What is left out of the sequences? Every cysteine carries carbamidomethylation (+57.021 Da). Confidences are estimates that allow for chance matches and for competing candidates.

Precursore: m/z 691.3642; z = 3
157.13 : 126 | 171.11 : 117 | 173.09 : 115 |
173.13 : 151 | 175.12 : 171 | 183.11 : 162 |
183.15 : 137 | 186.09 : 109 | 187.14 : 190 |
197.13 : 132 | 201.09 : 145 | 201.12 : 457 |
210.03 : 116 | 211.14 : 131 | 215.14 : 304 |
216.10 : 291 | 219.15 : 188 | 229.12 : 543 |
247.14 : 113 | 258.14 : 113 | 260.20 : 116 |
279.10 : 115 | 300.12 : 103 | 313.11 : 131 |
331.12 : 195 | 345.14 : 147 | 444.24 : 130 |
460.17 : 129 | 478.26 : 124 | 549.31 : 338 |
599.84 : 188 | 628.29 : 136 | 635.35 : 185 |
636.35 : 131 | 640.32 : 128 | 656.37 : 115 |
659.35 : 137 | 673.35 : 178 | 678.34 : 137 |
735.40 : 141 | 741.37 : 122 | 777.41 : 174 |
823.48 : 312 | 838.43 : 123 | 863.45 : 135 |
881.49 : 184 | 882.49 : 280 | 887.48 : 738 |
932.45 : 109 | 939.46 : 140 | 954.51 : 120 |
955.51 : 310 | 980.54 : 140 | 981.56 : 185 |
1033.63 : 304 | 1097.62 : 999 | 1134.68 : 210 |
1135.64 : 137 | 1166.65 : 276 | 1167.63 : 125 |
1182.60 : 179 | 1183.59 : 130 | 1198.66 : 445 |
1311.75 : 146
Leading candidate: IDSGAESTITPLPHM(+15.99)FVIK
Reliability: probable
Alternatives: none close
Modifications: oxidation on M15 | Formula: C93H150N22O29S | Calculated monoisotopic mass: 2071.0660 Da | Precursor error: +2.3 ppm | Intensity explained: 42% | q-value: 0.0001 | Order not fixed by the main ion series: I1-D2, S3-T8, P11-L12, P13-V17, I18-K19
What each peak is:
201.12 a2
216.10 int SGA
229.12 b2
260.20 y2
331.12 int DSGA
345.14 int SGAE
444.24 y7++
549.31 y9++
599.84 y10++
628.29 int PHM(+15.99)FV
656.37 y11++
741.37 int PHM(+15.99)FVI
823.48 y7-CH4SO
887.48 y7
1097.62 y9
1198.66 y10
1311.75 y11

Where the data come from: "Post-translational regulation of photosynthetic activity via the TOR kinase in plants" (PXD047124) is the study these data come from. The material is from Nicotiana benthamiana. Conditions of this sample: material: leaf; treatment: biotin labelling; extract: streptavidin enrichment of biotinylated proteins. The protease used was trypsin. The mass spectrometer used was Q Exactive, with HCD as the fragmentation method.